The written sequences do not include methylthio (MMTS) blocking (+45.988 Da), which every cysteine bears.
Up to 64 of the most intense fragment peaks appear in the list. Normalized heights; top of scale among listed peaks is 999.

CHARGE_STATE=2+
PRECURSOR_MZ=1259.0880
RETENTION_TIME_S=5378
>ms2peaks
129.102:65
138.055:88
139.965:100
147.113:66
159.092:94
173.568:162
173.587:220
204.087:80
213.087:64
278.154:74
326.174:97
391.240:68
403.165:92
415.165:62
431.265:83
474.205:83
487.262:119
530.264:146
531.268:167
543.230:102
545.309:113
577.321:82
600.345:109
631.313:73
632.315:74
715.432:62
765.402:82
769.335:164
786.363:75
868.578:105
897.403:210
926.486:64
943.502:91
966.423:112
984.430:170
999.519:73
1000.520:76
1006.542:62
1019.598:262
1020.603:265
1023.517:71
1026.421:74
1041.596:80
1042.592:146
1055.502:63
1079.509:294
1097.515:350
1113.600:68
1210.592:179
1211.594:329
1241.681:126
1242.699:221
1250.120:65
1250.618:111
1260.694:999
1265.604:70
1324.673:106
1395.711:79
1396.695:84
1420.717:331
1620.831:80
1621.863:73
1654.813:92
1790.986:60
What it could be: {"[-17.0265]-QYQASAHQSIPAMDQLSTWLMK": "very likely"}
Modified residues: cyclisation to pyroglutamate on the N-terminus; Intensity explained: 33%; Backbone bonds with an ion: 13 of 21; Measured neutral mass: 2516.161 Da
Marked peaks: 129.102 [y1-H2O]; 147.113 [y1]; 159.092 [imm W]; 278.154 [y2]; 391.240 [y3]; 403.165 [b3]; 474.205 [b4]; 543.230 [b5-H2O]; 577.321 [y4]; 765.402 [y6]; 769.335 [b7]; 897.403 [b8]; 966.423 [b9-H2O]; 984.430 [b9]; 1006.542 [y8]; 1079.509 [b10-H2O]; 1097.515 [b10]; 1250.120 [prec-H2O²⁺]; 1250.618 [prec-NH3²⁺]; 1265.604 [b12]; 1420.717 [y12]; 1620.831 [y14]

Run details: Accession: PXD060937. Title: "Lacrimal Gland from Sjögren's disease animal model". Species: Mus musculus. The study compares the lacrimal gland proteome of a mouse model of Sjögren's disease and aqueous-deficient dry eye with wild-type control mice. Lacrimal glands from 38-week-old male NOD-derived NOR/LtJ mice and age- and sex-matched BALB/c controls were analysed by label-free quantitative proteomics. Recorded for this sample: material: lacrimal gland; strain: BALB/c; health: healthy control; time: 38 weeks of age; extract: urea lysate, S-Trap tryptic digest. Protease used: trypsin. Mass spectrometer: Orbitrap Fusion ETD. Fragmentation method: HCD.